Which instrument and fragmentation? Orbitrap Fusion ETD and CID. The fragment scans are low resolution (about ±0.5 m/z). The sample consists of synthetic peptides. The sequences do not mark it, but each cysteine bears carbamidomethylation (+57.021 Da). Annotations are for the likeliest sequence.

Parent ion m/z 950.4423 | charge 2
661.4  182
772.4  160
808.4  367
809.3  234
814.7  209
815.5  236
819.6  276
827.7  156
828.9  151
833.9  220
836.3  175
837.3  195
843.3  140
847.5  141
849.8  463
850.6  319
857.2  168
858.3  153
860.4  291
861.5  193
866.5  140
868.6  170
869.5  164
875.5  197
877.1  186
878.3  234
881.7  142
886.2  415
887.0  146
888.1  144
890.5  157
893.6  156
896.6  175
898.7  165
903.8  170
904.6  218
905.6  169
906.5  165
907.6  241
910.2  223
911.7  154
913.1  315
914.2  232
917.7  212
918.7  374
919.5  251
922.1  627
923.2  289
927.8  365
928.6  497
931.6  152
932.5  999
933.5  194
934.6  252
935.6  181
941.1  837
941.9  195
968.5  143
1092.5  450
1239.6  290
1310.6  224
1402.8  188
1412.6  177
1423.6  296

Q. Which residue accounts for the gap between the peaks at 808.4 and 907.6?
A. The peaks are 99.2 apart, matching valine (V) with residue mass 99.1.

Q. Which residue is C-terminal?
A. Glycine, i.e. G.

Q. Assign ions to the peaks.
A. 661.4 is y7 | 808.4 is y8 | 907.6 is y9 | 878.3 is b7 | 1092.5 is b9 | 1239.6 is b10 | 1310.6 is b11 | 1423.6 is b12 | 913.1 is b16++ | 860.4 is b7-H2O | 941.1 is p-H2O++ | 809.3 is y8 M+1

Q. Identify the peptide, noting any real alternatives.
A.
#1 DVDKWSFDVFALNEASG [high, 99%]

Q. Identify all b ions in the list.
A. b7, b9, b10, b11, b12 and b16.